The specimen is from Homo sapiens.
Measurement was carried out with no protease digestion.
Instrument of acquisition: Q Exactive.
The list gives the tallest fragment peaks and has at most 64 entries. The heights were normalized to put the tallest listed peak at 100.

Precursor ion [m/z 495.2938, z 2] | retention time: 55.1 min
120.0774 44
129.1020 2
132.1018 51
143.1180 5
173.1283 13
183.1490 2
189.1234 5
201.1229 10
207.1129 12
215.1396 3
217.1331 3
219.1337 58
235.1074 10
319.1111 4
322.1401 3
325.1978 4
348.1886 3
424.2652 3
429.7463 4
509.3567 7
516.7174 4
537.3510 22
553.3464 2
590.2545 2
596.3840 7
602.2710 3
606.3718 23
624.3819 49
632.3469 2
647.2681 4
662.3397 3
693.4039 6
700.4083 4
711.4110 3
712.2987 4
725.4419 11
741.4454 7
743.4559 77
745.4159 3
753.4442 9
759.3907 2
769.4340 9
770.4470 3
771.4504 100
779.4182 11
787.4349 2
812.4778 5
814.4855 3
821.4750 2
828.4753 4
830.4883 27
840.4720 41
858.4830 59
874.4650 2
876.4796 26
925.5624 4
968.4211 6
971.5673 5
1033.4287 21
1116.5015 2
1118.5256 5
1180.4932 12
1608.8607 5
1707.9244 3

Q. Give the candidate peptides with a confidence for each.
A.
* APRVLSFSL - firm

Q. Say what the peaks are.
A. y1+ 132.1018 | y2-H2O+ 201.1229 | internal-SF-CO 207.1129 | y2+ 219.1337 | internal-SF 235.1074 | internal-SFS 322.1401 | b3+ 325.1978 | y3-H2O+ 348.1886 | b4+ 424.2652 | b8++ 429.7463 | a5+ 509.3567 | b5+ 537.3510 | internal-PRVLS 553.3464 | a6+ 596.3840 | b6-H2O+ 606.3718 | b6+ 624.3819 | internal-PRVLSF 700.4083 | a7+ 743.4559 | b7-H2O+ 753.4442 | b7+ 771.4504 | a8+ 830.4883 | b8-H2O+ 840.4720 | b8+ 858.4830

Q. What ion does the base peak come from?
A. m/z 771.4504 is identified as b7+, representing the first 7 residues (APRVLSF), charge 1+.

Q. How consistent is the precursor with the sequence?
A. Taking 495.2926 as the calculated m/z, the error equals +2.5 ppm.

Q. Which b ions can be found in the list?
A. b3, b4, b5, b6, b7 and b8.